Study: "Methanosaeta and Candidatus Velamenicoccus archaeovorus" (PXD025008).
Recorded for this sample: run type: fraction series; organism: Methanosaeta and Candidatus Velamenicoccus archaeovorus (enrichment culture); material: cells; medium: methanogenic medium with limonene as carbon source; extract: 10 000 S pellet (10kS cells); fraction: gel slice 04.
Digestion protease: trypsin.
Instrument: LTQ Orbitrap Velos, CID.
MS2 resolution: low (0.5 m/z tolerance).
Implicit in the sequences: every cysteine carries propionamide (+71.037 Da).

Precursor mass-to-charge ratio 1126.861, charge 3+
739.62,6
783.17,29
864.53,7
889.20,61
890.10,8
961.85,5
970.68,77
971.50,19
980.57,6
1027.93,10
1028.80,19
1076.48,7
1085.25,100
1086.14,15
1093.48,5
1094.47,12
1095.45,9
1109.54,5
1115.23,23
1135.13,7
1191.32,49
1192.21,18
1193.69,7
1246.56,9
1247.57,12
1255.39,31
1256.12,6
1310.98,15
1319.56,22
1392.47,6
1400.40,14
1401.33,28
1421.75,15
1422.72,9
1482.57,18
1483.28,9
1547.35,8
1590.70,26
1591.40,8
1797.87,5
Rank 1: QASEYYQQLVNDYPDSFYFRPAYSSLAR
Confidence in the match: 90%
Theoretical neutral mass: 3377.5629 Da; Bond coverage: 12 of 27; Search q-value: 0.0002; Measured neutral mass: 3377.561 Da
Peak assignments: 739.62 (y12 2+) | 783.17 (y13 2+) | 864.53 (y8) | 889.20 (y15 2+) | 970.68 (y16 2+) | 980.57 (b8-H2O) | 1027.93 (y17 2+) | 1085.25 (y18 2+) | 1093.48 (b9-H2O) | 1094.47 (b9-NH3) | 1095.45 (b9-NH3 iso1) | 1191.32 (y20 2+) | 1193.69 (b10-NH3) | 1246.56 (y21-NH3 2+ or y21-H2O 2+) | 1255.39 (y21 2+) | 1319.56 (y22 2+) | 1421.75 (b12-H2O) | 1422.72 (b12-H2O iso1) | 1482.57 (y24 2+) | 1590.70 (y26 2+) | 1797.87 (b15-NH3)